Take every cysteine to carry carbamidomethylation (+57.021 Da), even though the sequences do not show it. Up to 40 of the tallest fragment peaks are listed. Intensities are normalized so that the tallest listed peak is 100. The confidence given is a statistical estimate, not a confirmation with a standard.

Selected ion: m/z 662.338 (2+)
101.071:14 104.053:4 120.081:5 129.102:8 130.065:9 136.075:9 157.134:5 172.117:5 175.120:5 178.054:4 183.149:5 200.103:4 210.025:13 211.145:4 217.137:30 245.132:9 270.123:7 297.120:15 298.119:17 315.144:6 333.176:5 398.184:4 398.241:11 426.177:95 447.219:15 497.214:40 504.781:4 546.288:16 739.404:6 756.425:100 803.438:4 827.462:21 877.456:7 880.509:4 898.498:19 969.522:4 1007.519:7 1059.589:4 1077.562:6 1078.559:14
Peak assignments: 756.425 [y7] | 426.177 [b3] | 497.214 [b4] | 827.462 [y8] | 898.498 [y9] | 298.119 [b2] | 546.288 [y5] | 447.219 [y4] | 101.071 [Q immonium] | 129.102 [y1-H2O] | 877.456 [b8] | 270.123 [a2] | 739.404 [y7-NH3] | 315.144 [internal WQ] | 333.176 [y3] | 183.149 [internal PI-CO] | 504.781 [y10-H2O²⁺] | 398.184 [a3] | 200.103 [internal QA] | 211.145 [internal PI]
Rank 1: [Gln->pyro-Glu]-QWQAAPIVNGEK (99%)
Theoretical neutral mass: 1322.6619 Da
Intensity explained: 71%
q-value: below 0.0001
Protein: Bifunctional protein PutA (putA, Q9I5F6)
Position in protein: 566-577
Organism: Pseudomonas aeruginosa
Order taken from the database: Q1-W2, P6-I7, G10-K12

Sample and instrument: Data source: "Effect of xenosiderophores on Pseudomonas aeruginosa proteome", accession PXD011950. Organism of origin: Pseudomonas aeruginosa PAO1. Sample details: strain: PAO1; material: cell lysate; medium: iron-starvation medium. Proteins were subjected to digestion with trypsin. Data were collected on Q Exactive.